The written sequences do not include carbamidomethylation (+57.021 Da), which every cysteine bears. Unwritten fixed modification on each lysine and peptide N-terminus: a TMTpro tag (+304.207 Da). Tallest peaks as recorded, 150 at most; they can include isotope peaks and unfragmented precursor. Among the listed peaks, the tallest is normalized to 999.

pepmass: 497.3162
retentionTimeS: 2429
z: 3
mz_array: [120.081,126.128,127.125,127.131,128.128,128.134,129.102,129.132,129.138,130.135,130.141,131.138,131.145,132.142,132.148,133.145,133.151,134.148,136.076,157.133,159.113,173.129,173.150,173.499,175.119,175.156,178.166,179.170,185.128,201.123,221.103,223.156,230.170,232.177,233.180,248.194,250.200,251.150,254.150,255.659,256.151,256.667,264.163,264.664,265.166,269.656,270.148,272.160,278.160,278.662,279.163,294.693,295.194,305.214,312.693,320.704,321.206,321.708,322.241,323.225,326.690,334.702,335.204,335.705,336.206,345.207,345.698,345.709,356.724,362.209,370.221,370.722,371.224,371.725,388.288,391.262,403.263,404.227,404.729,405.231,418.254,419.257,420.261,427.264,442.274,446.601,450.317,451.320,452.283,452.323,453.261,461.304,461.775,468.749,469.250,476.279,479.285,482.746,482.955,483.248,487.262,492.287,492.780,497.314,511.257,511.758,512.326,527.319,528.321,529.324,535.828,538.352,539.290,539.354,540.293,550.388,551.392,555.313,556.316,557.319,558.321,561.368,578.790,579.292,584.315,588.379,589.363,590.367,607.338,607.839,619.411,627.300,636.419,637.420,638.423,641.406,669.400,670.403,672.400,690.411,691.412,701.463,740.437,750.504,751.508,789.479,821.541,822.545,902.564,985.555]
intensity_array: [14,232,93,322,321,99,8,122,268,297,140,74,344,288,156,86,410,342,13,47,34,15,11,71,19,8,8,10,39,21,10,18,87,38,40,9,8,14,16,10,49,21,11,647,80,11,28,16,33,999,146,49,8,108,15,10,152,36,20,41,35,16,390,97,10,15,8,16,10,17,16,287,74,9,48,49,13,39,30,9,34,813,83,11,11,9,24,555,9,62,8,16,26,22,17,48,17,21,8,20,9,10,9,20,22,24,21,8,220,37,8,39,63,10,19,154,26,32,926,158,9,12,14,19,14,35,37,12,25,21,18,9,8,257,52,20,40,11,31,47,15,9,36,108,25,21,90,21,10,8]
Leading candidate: NHLALSVK - very strong
Modifications: only the fixed ones | Molecular formula: C55[13C]14H118N14[15N]4O17 | Theoretical neutral mass: 1488.9273 Da | Precursor mass error: -0.4 ppm | Intensity explained: 79% | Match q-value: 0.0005 | Protein: DmX-like protein 1 (Dmxl1, A0A8I5ZU67) | Position in protein: 2622-2629 | Measured neutral mass: 1488.927 Da
Fragment matches: 451.320 is y1 +K, 550.388 is y2 +V, 637.420 is y3 +S, 750.504 is y4 +L, 821.541 is y5 +A, 419.257 is b1 +N, 556.316 is b2 +H, 278.662 is b2^2, 669.400 is b3 +L, 335.204 is b3^2, 740.437 is b4 +A, 370.722 is b4^2, 427.264 is b5^2 +L, 619.411 is y3-H2O, 539.290 is b2-NH3, 269.656 is b2-H2O^2, 270.148 is b2-NH3^2, 326.690 is b3-NH3^2, 362.209 is b4-NH3^2, 418.254 is b5-H2O^2, 461.775 is b6-H2O^2, 391.262 is a1, 528.321 is a2, 641.406 is a3, 497.314 is prec^3, 157.133 is int. LA-CO, 173.129 is int. LS-CO, 185.128 is int. LA, 201.123 is int. LS, 223.156 is int. HL-CO, 251.150 is int. HL, 254.150 is int. ALS-H2O, 272.160 is int. ALS, 305.214 is cleaved tag, 126.128 is reporter ion, 127.125 is reporter ion, 127.131 is reporter ion, 128.128 is reporter ion, 128.134 is reporter ion, 129.132 is reporter ion, 129.138 is reporter ion, 130.135 is reporter ion, 130.141 is reporter ion, 131.138 is reporter ion, 131.145 is reporter ion, 132.142 is reporter ion, 132.148 is reporter ion, 133.145 is reporter ion, 133.151 is reporter ion, 134.148 is reporter ion, 279.163 is b2^2 isotope, 335.705 is b3^2 isotope, 336.206 is b3^2 2nd isotope, 371.224 is b4^2 isotope, 371.725 is b4^2 2nd isotope, 420.261 is b1 isotope, 452.323 is y1 isotope, 529.324 is a2 isotope, 540.293 is b2-NH3 isotope, 551.392 is y2 isotope, 557.319 is b2 isotope, 558.321 is b2 2nd isotope, 638.423 is y3 isotope, 670.403 is b3 isotope, 751.508 is y4 isotope, 822.545 is y5 isotope

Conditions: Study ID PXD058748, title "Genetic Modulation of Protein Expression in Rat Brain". Derived from Rattus norvegicus. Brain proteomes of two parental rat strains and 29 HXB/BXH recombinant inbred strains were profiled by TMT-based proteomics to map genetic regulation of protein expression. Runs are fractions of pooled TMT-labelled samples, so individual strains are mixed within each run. Conditions of this sample: material: whole brain. Proteolysis was carried out with trypsin. Measured on Orbitrap Fusion (HCD).